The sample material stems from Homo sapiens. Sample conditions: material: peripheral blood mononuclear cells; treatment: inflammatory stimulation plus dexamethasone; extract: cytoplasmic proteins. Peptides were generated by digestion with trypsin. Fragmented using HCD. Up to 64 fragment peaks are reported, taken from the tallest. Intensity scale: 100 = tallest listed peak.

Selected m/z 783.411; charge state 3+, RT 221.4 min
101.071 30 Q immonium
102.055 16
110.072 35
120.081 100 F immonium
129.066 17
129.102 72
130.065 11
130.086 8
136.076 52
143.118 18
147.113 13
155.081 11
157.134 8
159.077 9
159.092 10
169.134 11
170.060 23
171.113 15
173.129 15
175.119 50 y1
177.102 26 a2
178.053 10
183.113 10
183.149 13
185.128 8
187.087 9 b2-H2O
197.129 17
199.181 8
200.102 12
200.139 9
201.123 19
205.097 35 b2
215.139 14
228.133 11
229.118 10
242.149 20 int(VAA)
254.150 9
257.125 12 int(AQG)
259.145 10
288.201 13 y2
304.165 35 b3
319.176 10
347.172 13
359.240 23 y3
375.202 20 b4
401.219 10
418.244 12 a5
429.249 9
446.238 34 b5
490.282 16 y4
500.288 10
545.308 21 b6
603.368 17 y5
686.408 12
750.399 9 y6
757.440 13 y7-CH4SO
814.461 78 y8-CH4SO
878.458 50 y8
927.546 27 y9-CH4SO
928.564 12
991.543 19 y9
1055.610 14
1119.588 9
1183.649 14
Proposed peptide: GFVAAVVNGSAQGAQIGAM(ox)LMAIR
Confidence: 0.99
Modifications: oxidation on M19; Cleavages seen: 13 of 23; Species: Homo sapiens; Measured neutral mass: 2347.211 Da